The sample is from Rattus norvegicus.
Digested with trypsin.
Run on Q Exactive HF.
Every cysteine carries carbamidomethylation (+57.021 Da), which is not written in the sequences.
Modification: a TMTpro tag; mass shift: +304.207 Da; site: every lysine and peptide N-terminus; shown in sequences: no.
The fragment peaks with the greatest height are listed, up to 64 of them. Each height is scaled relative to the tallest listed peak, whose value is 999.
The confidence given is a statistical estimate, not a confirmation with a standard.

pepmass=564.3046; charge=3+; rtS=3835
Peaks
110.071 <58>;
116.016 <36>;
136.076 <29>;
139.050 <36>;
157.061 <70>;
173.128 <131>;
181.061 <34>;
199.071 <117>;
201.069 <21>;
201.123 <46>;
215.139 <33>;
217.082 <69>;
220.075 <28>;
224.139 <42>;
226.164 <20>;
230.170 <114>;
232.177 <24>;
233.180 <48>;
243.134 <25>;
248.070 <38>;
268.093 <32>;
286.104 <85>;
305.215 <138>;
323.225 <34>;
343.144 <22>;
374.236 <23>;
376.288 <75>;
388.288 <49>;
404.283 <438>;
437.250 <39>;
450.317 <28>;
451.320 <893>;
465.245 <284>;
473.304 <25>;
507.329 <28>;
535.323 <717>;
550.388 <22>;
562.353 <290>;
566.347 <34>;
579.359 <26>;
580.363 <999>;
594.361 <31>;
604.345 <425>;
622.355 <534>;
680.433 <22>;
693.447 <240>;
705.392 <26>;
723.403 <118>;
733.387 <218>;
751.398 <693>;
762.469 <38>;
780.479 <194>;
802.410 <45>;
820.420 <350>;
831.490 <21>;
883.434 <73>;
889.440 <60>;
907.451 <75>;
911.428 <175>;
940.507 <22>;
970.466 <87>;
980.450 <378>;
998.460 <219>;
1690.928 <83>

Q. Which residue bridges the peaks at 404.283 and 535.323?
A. Spacing 131.040 -> methionine (M), residue mass 131.040.

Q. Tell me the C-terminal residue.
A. K (lysine).

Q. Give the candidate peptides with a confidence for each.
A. VMSECSLEK, 0.99

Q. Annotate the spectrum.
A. 173.128 (int SL-CO), 199.071 (int SE-H2O), 201.123 (int SL), 215.139 (int LE-CO), 217.082 (int SE), 220.075 (int CS-CO), 226.164 (y1^2), 243.134 (int LE), 248.070 (int CS), 305.215 (tag ion), 376.288 (a1), 404.283 (b1), 451.320 (y1), 507.329 (a2), 535.323 (b2), 562.353 (y2-H2O), 580.363 (y2), 594.361 (a3), 604.345 (b3-H2O), 622.355 (b3), 693.447 (y3), 723.403 (a4), 733.387 (b4-H2O), 751.398 (b4), 762.469 (y4-H2O), 780.479 (y4), 883.434 (a5), 911.428 (b5), 940.507 (y5), 970.466 (a6), 980.450 (b6-H2O), 998.460 (b6)